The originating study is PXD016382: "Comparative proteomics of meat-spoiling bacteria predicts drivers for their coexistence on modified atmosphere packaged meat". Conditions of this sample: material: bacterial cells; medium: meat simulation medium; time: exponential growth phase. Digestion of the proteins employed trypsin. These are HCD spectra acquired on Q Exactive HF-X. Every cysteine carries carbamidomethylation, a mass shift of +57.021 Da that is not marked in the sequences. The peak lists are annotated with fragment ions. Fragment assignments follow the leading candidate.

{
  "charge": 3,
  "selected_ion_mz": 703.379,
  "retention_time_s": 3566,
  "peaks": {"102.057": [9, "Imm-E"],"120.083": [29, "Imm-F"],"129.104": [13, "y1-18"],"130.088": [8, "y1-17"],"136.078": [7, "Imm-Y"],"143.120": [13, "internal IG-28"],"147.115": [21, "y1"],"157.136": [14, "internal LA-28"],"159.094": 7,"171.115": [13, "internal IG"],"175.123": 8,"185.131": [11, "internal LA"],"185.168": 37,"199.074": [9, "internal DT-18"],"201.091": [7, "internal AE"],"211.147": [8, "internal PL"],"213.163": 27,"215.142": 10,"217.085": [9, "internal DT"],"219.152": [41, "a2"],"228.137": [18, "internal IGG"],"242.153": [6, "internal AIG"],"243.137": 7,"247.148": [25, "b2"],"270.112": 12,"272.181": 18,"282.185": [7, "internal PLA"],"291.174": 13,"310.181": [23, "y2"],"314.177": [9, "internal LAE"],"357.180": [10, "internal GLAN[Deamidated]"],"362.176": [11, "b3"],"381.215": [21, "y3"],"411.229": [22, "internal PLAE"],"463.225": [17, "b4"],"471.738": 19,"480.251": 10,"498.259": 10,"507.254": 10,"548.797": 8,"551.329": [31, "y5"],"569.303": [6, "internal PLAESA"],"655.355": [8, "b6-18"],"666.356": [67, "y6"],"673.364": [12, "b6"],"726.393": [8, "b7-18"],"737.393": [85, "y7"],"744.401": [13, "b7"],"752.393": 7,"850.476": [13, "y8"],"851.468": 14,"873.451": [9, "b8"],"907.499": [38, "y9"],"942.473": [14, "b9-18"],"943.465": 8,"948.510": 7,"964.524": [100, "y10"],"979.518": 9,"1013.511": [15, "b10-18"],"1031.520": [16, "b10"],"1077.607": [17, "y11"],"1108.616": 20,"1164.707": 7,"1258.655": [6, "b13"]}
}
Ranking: {"VFDTPLAESAIGGLAN[Deamidated]GLAYK": 0.99}
Modifications: deamidation on N16 | Bonds covered: 16 of 20 | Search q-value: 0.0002 | From protein: Alpha-ketoacid dehydrogenase subunit beta (pdhB, A0A1D2LSI4) | Measured neutral mass: 2107.115 Da